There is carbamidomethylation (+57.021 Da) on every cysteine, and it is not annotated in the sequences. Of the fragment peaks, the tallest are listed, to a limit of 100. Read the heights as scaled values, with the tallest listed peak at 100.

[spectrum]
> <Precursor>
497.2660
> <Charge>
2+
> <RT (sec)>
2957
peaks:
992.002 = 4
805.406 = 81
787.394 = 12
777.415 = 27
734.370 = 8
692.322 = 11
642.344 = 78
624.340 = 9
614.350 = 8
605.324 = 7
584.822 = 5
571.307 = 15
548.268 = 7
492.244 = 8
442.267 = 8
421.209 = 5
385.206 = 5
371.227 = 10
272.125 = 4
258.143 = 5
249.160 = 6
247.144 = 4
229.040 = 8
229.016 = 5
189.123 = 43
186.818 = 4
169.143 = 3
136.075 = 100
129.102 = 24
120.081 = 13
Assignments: imm Y at 136.08 | b7+ at 805.41 | b6+ at 642.34 | y2+ at 189.12 | a7+ at 777.42 | b5+ at 571.31 | b7-H2O+ at 787.39 | b3+ at 371.23 | b4+ at 442.27 | a6+ at 614.35 | IAEA internal at 385.21 | b2+ at 258.14 | AEA internal at 272.13
Peptide candidates:
* KEIAEAYLG (very strong)
Theoretical neutral mass: 992.5179 Da | Share of listed intensity explained: 75% | Bonds covered: 6 of 8 | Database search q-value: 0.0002 | Observed mass: 992.517 Da | Residues the ladder does not order: K1-E2, L8-G9

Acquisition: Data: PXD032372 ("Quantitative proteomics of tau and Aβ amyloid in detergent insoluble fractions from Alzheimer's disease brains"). Taxon: Homo sapiens. Conditions of this sample: material: frontal cortex; clinical group: Alzheimer's disease. Enzyme: Lys-N. Measured on Orbitrap Eclipse (HCD).